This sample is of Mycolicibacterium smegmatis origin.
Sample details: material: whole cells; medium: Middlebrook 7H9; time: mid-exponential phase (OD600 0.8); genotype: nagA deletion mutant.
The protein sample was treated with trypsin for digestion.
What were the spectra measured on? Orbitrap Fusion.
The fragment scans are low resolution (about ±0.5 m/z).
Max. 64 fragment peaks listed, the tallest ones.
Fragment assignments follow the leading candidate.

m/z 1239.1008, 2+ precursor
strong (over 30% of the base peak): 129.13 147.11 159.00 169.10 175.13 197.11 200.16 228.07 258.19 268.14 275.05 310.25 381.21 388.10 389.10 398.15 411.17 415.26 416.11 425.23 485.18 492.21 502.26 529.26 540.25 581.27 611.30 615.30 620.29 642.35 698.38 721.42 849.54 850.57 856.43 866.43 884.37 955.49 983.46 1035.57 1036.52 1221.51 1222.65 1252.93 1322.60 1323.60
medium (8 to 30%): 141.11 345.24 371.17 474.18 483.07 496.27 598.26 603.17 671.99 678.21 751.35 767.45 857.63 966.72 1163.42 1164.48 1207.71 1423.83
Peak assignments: b2+ = 169.10; y11+ = 1221.51; b3+ = 268.14; b6+ = 611.30; y1+ = 175.13; b4+ = 381.21; y6+ = 620.29; a8+ = 856.43; y7+ = 721.42; b7+ = 698.38; y8+ = 849.54; y11+ iso1 = 1222.65; y9+ = 1035.57; b8-H2O+ = 866.43; b8+ = 884.37; y12+ = 1322.60; imm. W = 159.00; a9+ = 955.49; b9+ = 983.46; a2+ = 141.11; y13+ = 1423.83; y10+ = 1164.48; b5+ = 496.27; y3+ = 345.24
Candidate sequences:
  APVLDDSWVATTGEWQTSTSGLR [99%]
PTMs: none
Error: +0.0 ppm
Share of listed intensity explained: 40%
Organism: Mycolicibacterium smegmatis
Residues whose order the peaks leave open: A1-P2, S18-S20, G21-L22